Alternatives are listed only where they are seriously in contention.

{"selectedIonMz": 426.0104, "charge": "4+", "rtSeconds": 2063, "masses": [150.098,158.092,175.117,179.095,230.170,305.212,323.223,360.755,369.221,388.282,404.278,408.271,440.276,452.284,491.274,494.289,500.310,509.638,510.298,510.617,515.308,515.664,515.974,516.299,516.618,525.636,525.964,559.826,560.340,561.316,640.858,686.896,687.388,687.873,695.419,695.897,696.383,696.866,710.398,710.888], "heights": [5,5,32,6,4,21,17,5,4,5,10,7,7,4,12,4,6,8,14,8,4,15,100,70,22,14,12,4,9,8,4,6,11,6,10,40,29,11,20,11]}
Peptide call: [TMTpro]-VYREELK[TMTpro]R
How sure: 0.90
Mods: a TMTpro tag on the N-terminus and a TMTpro tag on K7; Chemical formula: C64[13C]14H131N17[15N]4O20; Error: -6.2 ppm; Observed mass: 1700.012 Da; Order taken from the database: Y2-E5, L6-K7
Fragment annotation:
175.117: y1
360.755: y3++
404.278: b1
491.274: b5++
509.638: b7+++
158.092: y1-NH3
640.858: y7-NH3++
305.212: whole tag

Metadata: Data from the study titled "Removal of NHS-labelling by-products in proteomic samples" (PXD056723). The study's record names Homo sapiens and Bos taurus. Sample details: strain: Expi293; material: cell line tryptic peptides; treatment: Tris quench. Protease used: trypsin. Acquisition details: instrument Orbitrap Ascend, fragmentation HCD.